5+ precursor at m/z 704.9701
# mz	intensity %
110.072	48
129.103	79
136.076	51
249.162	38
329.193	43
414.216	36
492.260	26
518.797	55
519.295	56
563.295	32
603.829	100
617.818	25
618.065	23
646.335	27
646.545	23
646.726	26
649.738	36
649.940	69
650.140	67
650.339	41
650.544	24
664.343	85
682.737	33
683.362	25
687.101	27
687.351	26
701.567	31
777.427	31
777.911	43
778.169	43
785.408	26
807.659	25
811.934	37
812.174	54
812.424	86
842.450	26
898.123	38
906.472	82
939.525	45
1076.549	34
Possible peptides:
1. IYHSSIKPLEQSYKYNELRQHEITAYPGR (0.90)
PTMs: none
Precursor mass error: +6.9 ppm
Explained intensity: 53%
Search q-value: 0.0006
Neutral mass: 3519.814 Da
Residues whose order the peaks leave open: I1-Y2, S4-K7, P8-N16, E17-H21, P27-R29
Ions assigned: 110.072 = imm H | 136.076 = imm Y | 249.162 = a2 | 329.193 = y3 | 414.216 = b3 | 492.260 = y4 | 563.295 = y5 | 646.335 = y6-H2O | 649.738 = y27^5+ | 649.940 = y27^5+ iso1 | 650.140 = y27^5+ iso2 | 650.339 = y27^5+ iso3 | 664.343 = y6 | 683.362 = b6-H2O | 701.567 = p-NH3^5+ | 777.427 = y7 | 785.408 = y13^2+ | 812.424 = b7-NH3 | 898.123 = y22^3+ | 906.472 = y8

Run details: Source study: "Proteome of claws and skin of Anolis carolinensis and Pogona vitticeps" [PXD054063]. Species listed for the study: Anolis carolinensis and Pogona vitticeps. Experimental condition: material: back skin. Enzyme used for proteolysis: trypsin. Instrument: Orbitrap Exploris 480 (fragmentation by HCD).